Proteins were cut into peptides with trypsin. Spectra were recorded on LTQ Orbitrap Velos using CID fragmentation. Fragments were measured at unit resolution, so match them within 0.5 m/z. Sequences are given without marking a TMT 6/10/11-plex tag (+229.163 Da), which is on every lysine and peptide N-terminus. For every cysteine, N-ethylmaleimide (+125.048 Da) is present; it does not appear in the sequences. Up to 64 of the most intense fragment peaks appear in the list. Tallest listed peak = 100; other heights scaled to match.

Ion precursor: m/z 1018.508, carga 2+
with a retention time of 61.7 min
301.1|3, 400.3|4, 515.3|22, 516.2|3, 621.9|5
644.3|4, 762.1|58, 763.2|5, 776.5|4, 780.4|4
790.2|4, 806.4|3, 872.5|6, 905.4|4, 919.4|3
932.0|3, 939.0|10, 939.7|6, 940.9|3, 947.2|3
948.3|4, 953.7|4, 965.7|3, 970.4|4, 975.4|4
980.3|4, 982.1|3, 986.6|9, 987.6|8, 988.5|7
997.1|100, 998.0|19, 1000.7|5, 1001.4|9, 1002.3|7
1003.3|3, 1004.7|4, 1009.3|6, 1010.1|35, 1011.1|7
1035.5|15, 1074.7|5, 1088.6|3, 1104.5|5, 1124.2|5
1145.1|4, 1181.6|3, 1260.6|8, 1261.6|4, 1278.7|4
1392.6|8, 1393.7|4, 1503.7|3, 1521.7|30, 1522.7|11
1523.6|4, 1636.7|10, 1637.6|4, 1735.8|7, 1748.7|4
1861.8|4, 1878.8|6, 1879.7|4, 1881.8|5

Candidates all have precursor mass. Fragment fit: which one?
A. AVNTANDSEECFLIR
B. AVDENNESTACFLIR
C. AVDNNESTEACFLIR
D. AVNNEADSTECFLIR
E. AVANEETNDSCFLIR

Best fit: B
b and y ion matches: 12 for A, 18 for B, 11 for C, 11 for D and 8 for E.

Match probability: 0.99
Explained peaks:
1521.7: y12
515.3: b3
1035.5: y8
1522.7: y12 13C
1636.7: y13
1001.4: b7
1260.6: b10
1392.6: y11
1002.3: b7 13C
1735.8: y14
872.5: b6
644.3: b4
1637.6: y13 13C
1393.7: y11 13C
776.5: y5
948.3: y7
1748.7: b13
1861.8: b14
400.3: b2
301.1: b1
1088.6: b8
1503.7: y12-H2O
516.2: b3 13C